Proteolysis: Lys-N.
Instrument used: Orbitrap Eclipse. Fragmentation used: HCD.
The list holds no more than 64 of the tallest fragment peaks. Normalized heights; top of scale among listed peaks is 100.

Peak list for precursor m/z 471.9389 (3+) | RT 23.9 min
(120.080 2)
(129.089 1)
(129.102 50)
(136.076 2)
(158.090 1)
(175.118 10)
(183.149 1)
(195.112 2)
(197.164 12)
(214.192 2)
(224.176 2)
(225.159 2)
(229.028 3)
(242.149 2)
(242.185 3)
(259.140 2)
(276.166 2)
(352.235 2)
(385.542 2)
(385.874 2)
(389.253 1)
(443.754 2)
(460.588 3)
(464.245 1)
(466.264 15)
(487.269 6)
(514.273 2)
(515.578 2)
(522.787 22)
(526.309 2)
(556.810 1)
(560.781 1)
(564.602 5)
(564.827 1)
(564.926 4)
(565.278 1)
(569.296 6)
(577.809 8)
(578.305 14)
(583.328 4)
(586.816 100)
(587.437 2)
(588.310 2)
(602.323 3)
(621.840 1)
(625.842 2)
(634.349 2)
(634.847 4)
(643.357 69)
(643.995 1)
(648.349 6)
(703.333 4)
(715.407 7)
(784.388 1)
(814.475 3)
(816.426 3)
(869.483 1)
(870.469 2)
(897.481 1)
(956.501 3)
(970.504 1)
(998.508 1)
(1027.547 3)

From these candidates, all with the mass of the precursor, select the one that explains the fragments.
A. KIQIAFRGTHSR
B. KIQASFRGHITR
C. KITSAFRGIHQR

B - KIQASFRGHITR. The b and y ions that match come to 5 for A, 11 for B and 4 for C.

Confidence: 0.99
Assigned peaks: 120.080 = immonium F, 158.090 = y1-NH3, 175.118 = y1, 214.192 = a2, 224.176 = b2-H2O, 225.159 = b2-NH3, 242.149 = int. IQ, 242.185 = b2, 259.140 = y2-NH3, 276.166 = y2, 352.235 = b3-H2O, 389.253 = y3, 443.754 = y7++, 466.264 = prec-NH3+++, 487.269 = y8++, 514.273 = y9-NH3++, 522.787 = y9++, 526.309 = y4, 577.809 = y10-H2O++, 578.305 = y10-NH3++, 583.328 = y5, 586.816 = y10++, 634.349 = y11-H2O++, 634.847 = y11-NH3++, 643.357 = y11++, 956.501 = y8-NH3, 1027.547 = y9-NH3